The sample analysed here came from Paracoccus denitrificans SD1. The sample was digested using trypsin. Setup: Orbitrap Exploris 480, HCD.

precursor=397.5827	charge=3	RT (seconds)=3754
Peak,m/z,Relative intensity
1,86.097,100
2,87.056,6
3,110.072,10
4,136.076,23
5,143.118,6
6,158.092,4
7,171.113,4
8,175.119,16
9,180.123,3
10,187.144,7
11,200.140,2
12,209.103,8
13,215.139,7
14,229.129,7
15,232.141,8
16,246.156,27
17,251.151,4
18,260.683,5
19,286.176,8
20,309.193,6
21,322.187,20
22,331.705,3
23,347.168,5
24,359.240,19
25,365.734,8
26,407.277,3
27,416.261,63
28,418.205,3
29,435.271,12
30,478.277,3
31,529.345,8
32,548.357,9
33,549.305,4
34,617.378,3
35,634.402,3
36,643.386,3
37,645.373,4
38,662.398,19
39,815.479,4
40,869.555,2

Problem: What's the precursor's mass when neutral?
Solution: With 1.00728 as the proton mass, (m/z − 1.00728) × 3 = 1189.726 Da.

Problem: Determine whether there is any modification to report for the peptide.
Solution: No, there is none to report.

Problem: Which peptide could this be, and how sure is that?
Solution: IAHLLNLGLAR - 99%

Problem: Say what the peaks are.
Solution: 86.097: L/I immonium; 87.056: N immonium; 110.072: H immonium; 143.118: int LG-CO; 158.092: y1-NH3+; 171.113: int LG; 175.119: y1+; 180.123: y3++; 209.103: int AH; 229.129: y2-NH3+; 246.156: y2+; 251.151: int HL; 322.187: b3+; 331.705: b6++; 359.240: y3+; 407.277: a4+; 416.261: y4+; 435.271: b4+; 478.277: int HLLN; 529.345: y5+; 548.357: b5+; 634.402: a6+; 643.386: y6+; 645.373: b6-NH3+; 662.398: b6+; 815.479: b8-NH3+; 869.555: y8+